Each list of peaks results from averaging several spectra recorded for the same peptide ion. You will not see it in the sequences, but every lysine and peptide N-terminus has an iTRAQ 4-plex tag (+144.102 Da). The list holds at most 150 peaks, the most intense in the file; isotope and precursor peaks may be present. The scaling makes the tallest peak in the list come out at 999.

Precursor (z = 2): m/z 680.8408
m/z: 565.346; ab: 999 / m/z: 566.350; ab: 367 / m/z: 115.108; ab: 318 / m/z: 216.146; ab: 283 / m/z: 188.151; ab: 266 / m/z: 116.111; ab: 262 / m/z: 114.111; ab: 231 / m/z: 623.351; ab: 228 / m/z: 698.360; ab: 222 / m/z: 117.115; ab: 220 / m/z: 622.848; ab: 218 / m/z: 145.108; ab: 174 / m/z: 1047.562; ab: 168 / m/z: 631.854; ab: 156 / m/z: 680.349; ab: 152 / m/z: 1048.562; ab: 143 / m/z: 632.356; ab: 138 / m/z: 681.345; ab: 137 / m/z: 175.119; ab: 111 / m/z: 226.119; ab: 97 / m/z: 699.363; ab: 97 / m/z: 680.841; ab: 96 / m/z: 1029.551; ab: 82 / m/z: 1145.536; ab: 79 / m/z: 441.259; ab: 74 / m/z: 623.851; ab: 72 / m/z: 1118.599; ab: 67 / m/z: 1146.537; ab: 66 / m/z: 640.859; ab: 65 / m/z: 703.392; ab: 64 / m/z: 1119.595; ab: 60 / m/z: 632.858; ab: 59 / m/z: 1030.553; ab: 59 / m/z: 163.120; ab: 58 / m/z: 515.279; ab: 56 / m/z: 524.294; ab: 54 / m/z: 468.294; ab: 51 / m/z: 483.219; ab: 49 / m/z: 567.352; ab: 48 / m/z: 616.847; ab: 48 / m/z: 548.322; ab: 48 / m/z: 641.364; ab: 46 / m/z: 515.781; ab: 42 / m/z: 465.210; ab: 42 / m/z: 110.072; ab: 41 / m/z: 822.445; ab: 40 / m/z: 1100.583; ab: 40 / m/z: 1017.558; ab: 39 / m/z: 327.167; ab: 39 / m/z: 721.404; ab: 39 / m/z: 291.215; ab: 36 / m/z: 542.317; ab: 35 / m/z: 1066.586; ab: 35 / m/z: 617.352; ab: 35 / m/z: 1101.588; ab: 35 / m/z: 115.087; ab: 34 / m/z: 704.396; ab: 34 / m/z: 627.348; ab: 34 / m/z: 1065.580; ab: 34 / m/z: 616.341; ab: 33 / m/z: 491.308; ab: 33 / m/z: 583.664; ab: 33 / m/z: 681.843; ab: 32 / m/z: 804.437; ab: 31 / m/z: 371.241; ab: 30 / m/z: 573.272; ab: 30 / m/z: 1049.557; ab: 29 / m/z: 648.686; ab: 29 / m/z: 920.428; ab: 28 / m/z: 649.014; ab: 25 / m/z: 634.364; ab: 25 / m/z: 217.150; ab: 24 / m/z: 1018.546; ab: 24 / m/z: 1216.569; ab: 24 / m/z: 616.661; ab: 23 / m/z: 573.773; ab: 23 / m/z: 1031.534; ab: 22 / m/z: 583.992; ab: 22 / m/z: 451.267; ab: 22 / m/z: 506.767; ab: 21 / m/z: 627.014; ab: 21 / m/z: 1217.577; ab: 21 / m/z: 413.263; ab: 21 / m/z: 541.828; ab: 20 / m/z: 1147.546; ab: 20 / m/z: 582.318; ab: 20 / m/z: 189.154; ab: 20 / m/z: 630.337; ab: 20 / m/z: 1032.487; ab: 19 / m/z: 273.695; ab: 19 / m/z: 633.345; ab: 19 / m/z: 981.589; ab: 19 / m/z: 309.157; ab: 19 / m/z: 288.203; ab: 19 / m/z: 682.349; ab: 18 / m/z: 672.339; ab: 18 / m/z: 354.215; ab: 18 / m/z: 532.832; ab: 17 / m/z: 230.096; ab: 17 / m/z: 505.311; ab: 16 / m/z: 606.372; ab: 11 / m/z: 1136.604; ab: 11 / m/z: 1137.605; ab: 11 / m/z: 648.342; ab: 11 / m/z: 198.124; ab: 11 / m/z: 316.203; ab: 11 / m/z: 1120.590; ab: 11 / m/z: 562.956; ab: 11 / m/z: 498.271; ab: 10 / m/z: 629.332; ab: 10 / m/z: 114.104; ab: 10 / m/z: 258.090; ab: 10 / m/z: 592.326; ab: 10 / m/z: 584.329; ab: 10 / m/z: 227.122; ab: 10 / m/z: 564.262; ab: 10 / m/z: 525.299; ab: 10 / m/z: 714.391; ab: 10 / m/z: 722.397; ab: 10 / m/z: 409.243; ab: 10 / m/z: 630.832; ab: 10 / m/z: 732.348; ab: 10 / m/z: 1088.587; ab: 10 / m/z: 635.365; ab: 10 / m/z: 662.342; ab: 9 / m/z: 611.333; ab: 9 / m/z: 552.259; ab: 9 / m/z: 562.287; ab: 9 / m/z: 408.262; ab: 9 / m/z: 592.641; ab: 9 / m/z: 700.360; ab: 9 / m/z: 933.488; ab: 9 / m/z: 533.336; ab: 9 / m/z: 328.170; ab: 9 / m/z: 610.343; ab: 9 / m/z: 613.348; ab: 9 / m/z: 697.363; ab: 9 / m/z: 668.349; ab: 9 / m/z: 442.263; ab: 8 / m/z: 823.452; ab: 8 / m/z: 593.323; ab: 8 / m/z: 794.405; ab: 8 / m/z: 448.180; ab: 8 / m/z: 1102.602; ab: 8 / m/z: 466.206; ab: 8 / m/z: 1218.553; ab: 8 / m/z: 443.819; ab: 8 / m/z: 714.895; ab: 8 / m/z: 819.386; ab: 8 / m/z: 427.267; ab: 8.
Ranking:
1. APQTSS(ph)PPPVR	confident, 98%
Modified residues: phosphorylation on S6; Chemical formula: C53[13C]3H94N16[15N]O20P; Share of listed intensity explained: 67%; Cleavages seen: 7 of 10; Protein: Serine/arginine repetitive matrix protein 1 (Srrm1, Q52KI8); Residues: 709-719; Taxon: Mus musculus; Residues the ladder does not order: P2-Q3, T4-S5, P9-V10
Peak annotations: y5 = 565.35, y5 M+1 = 566.35, tag reporter = 115.11, b1 = 216.15, a1 = 188.15, tag reporter = 116.11, tag reporter = 114.11, b6-H3PO4 = 698.36, tag reporter = 117.12, intact tag = 145.11, y10-H3PO4 = 1047.56, p-H3PO4²⁺ = 631.85, y10-H3PO4 M+1 = 1048.56, p-H3PO4²⁺ M+1 = 632.36, p²⁺ M+1 = 681.35, y1 = 175.12, PQ internal = 226.12, b6-H3PO4 M+1 = 699.36, p²⁺ = 680.84, y10 = 1145.54, b3 = 441.26, y10 M+1 = 1146.54, p-H3PO4²⁺ M+2 = 632.86, b4-H2O = 524.29, y4 = 468.29, y5 M+2 = 567.35, y5-NH3 = 548.32, y8-H3PO4 = 822.45, PQT internal = 327.17, y7-H3PO4 = 721.40, p²⁺ M+2 = 681.84, y3 = 371.24, y10²⁺ = 573.27, y10-H3PO4 M+2 = 1049.56, y8 = 920.43, y6-H3PO4 = 634.36, b1 M+1 = 217.15, y10²⁺ M+1 = 573.77, y4-NH3 = 451.27, a3 = 413.26, y10 M+2 = 1147.55, a1 M+1 = 189.15, PQT-H2O internal = 309.16, p²⁺ M+3 = 682.35, y3-NH3 = 354.22, PQ-CO internal = 198.12, b5 = 629.33, tag reporter = 114.10, PQ internal M+1 = 227.12, y10-H2O²⁺ = 564.26, b4-H2O M+1 = 525.30, y7-H3PO4 M+1 = 722.40, y6 = 732.35, b10-H3PO4 = 1088.59, y6-H3PO4 M+1 = 635.37, b5-H2O = 611.33, b6-H3PO4 M+2 = 700.36, PQT internal M+1 = 328.17, b3 M+1 = 442.26, y8-H3PO4 M+1 = 823.45

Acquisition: The sample originates from Mus musculus. Fragmentation method: HCD.